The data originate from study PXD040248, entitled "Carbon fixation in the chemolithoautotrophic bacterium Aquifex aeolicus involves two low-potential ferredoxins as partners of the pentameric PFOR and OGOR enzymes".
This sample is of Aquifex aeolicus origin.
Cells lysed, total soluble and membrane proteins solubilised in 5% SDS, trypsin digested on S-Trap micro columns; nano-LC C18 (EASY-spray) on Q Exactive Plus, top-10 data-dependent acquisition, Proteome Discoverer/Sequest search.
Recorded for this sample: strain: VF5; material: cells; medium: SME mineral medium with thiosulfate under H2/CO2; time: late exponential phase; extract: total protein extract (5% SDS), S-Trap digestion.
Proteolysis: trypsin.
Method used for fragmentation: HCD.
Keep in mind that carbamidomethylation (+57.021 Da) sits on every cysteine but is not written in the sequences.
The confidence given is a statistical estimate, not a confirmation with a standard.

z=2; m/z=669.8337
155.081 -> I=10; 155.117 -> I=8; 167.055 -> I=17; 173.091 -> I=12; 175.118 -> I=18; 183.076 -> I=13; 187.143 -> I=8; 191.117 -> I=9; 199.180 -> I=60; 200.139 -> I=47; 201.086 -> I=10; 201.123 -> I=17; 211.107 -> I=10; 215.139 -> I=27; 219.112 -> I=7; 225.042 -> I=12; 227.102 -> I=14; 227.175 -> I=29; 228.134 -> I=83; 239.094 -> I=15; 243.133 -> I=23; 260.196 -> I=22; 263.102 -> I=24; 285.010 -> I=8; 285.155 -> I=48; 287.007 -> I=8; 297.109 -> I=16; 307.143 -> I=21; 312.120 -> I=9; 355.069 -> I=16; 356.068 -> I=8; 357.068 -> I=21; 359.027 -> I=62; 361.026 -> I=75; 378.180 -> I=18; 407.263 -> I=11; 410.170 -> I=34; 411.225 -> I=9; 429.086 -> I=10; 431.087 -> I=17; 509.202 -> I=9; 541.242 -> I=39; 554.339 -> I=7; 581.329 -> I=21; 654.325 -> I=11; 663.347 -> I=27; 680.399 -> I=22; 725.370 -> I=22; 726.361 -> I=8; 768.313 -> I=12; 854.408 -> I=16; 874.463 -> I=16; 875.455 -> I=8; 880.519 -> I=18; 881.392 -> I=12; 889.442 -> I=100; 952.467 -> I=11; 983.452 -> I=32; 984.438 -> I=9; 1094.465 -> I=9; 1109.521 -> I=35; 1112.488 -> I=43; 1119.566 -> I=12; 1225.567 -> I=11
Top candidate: LLEEEAIYACK
How sure: confident, 99%
Theoretical neutral mass: 1337.6537 Da; Matched intensity: 22%; Bonds covered: 9 of 10; Protein match: UTP--glucose-1-phosphate uridylyltransferase (galF, O67602); Protein positions: 237-247; Organism: Aquifex aeolicus; Cleavage: one end was not made by the enzyme
What each peak is:
155.081 -> I=10 ?; 155.117 -> I=8 ?; 167.055 -> I=17 ?; 173.091 -> I=12 ?; 175.118 -> I=18 ?; 183.076 -> I=13 ?; 187.143 -> I=8 ?; 191.117 -> I=9 ?; 199.180 -> I=60 a2; 200.139 -> I=47 ?; 201.086 -> I=10 ?; 201.123 -> I=17 ?; 211.107 -> I=10 ?; 215.139 -> I=27 ?; 219.112 -> I=7 ?; 225.042 -> I=12 ?; 227.102 -> I=14 ?; 227.175 -> I=29 b2; 228.134 -> I=83 ?; 239.094 -> I=15 ?; 243.133 -> I=23 ?; 260.196 -> I=22 ?; 263.102 -> I=24 ?; 285.010 -> I=8 ?; 285.155 -> I=48 ?; 287.007 -> I=8 ?; 297.109 -> I=16 ?; 307.143 -> I=21 y2; 312.120 -> I=9 ?; 355.069 -> I=16 ?; 356.068 -> I=8 ?; 357.068 -> I=21 ?; 359.027 -> I=62 ?; 361.026 -> I=75 ?; 378.180 -> I=18 y3; 407.263 -> I=11 ?; 410.170 -> I=34 ?; 411.225 -> I=9 ?; 429.086 -> I=10 ?; 431.087 -> I=17 ?; 509.202 -> I=9 ?; 541.242 -> I=39 y4; 554.339 -> I=7 ?; 581.329 -> I=21 ?; 654.325 -> I=11 y5; 663.347 -> I=27 ?; 680.399 -> I=22 ?; 725.370 -> I=22 y6; 726.361 -> I=8 ?; 768.313 -> I=12 ?; 854.408 -> I=16 y7; 874.463 -> I=16 ?; 875.455 -> I=8 ?; 880.519 -> I=18 ?; 881.392 -> I=12 ?; 889.442 -> I=100 ?; 952.467 -> I=11 ?; 983.452 -> I=32 y8; 984.438 -> I=9 ?; 1094.465 -> I=9 ?; 1109.521 -> I=35 ?; 1112.488 -> I=43 y9; 1119.566 -> I=12 ?; 1225.567 -> I=11 y10